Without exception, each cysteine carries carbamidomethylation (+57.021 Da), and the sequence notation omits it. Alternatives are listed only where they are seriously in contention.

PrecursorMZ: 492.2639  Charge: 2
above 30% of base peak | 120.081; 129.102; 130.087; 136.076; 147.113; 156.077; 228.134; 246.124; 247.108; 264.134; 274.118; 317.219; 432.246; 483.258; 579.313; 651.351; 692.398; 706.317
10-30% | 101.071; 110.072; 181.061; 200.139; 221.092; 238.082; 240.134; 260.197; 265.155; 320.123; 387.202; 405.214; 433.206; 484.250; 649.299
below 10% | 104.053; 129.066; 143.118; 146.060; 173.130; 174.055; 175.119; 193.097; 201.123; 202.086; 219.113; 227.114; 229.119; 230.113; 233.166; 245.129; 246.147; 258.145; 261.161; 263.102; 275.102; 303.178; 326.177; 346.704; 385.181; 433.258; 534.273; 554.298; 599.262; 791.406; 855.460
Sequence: QYLFDGLK [near certain]
Modified residues: none; Chemical formula: C47H70N10O13; Precursor mass error: +0.9 ppm; Explained intensity: 65%; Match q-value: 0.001; Observed mass: 982.513 Da
Peaks accounted for:
101.071 a1
120.081 imm(F)
129.102 y1-H2O
130.087 y1-NH3
136.076 imm(Y)
147.113 y1
233.166 internal LF-CO
260.197 y2
261.161 internal LF
263.102 internal FD
264.134 a2
274.118 b2-H2O
275.102 b2-NH3
317.219 y3
320.123 internal FDG
346.704 y6(2+)
387.202 b3-H2O
405.214 b3
432.246 y4
433.206 internal LFDG
483.258 precursor-H2O(2+)
534.273 b4-H2O
579.313 y5
649.299 b5-H2O
692.398 y6
706.317 b6-H2O
855.460 y7

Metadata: The peptides result from digestion with trypsin. Data were collected with HCD fragmentation on Q Exactive HF.